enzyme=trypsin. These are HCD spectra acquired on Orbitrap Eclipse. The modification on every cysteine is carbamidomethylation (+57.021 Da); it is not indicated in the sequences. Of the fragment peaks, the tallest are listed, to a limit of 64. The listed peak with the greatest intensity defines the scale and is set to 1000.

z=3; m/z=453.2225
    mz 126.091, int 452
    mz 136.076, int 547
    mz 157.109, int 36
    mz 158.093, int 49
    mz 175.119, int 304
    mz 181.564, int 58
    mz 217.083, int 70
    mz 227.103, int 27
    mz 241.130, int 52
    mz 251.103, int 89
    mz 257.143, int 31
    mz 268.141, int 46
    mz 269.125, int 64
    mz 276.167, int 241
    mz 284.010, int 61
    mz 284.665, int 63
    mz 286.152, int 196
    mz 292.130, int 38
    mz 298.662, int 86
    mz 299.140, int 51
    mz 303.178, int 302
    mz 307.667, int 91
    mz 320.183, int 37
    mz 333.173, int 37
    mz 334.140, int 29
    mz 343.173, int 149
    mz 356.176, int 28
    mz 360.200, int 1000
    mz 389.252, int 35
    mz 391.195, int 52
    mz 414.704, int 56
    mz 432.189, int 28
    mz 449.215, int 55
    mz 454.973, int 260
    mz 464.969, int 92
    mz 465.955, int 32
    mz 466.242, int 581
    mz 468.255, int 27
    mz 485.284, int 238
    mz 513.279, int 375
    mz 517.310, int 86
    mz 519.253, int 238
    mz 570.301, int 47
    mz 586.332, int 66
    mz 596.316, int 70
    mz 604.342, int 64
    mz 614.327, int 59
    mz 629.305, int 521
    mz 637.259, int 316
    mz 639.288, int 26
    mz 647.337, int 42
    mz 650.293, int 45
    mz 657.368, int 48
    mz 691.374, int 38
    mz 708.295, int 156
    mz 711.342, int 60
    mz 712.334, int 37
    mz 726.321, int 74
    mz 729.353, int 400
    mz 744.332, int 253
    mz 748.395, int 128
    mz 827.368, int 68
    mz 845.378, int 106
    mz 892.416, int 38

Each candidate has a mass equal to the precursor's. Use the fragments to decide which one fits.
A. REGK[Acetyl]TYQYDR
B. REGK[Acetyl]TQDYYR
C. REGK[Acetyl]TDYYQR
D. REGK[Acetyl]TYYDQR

C, namely REGK[Acetyl]TDYYQR.

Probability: 0.99
Marked peaks: 466.242 (y_3), 136.076 (imm(Y)), 629.305 (y_4), 126.091 (imm(K(ac)-NH3)), 729.353 (b_6), 513.279 (b_4), 175.119 (y_1), 303.178 (y_2), 744.332 (y_5), 485.284 (a_4), 286.152 (b_2), 343.173 (b_3), 845.378 (y_6), 307.667 (b_5(2+)), 298.662 (b_5-H2O(2+)), 726.321 (y_5-H2O), 596.316 (b_5-H2O), 217.083 (TD internal), 827.368 (y_6-H2O), 586.332 (a_5), 269.125 (b_2-NH3), 711.342 (b_6-H2O), 614.327 (b_5), 449.215 (y_3-NH3), 158.093 (y_1-NH3), 268.141 (b_2-H2O), 292.130 (YQ internal), 892.416 (b_7), 712.334 (b_6-NH3), 157.109 (y_1-H2O), 257.143 (b_4(2+)), 356.176 (b_6-H2O(2+))
Another precursor seems to contribute: SRDYDAMGADTR, 3+, precursor 453.20. Ions: 276.167 (y_2), 391.195 (y_3), 519.253 (y_5), 637.259 (b_5), 650.293 (y_6), 708.295 (b_6)